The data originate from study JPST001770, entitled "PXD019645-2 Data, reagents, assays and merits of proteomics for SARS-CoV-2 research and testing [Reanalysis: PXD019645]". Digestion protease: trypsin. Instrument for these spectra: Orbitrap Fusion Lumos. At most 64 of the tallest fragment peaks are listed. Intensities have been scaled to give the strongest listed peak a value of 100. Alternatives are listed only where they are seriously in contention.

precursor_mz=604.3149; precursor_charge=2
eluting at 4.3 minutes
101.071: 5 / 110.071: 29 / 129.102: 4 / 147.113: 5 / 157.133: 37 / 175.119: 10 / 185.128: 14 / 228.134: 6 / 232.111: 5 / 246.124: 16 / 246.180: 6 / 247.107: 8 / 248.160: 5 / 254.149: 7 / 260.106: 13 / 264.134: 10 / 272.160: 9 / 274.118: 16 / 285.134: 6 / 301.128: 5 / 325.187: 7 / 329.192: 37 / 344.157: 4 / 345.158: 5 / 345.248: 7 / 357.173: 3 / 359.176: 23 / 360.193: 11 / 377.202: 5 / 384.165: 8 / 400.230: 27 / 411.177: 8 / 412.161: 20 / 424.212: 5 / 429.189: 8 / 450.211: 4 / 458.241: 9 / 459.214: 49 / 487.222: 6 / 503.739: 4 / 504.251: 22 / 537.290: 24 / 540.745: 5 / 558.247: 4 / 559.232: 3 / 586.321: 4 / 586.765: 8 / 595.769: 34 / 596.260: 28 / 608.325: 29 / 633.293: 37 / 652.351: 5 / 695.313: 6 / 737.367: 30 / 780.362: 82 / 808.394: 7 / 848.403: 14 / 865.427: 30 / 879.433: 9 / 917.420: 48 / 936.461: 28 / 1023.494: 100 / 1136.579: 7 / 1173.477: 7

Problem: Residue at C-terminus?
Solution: That is arginine (R).

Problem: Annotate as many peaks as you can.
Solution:
175.119  y1+
329.192  y3+
400.230  y4+
537.290  y5+
608.325  y6+
737.367  y7+
865.427  y8+
936.461  y9+
1023.494  y10+
1136.579  y11+
185.128  b2+
272.160  b3+
808.394  b8+
879.433  b9+
848.403  y8-NH3+
424.212  y8-H2O++
503.739  y10-NH3++
254.149  b3-H2O+
325.187  b4-H2O+
157.133  a2+
101.071  imm(Q)
110.071  imm(H)

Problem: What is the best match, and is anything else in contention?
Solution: AISAQEAHAPGR
Estimated confidence: 99%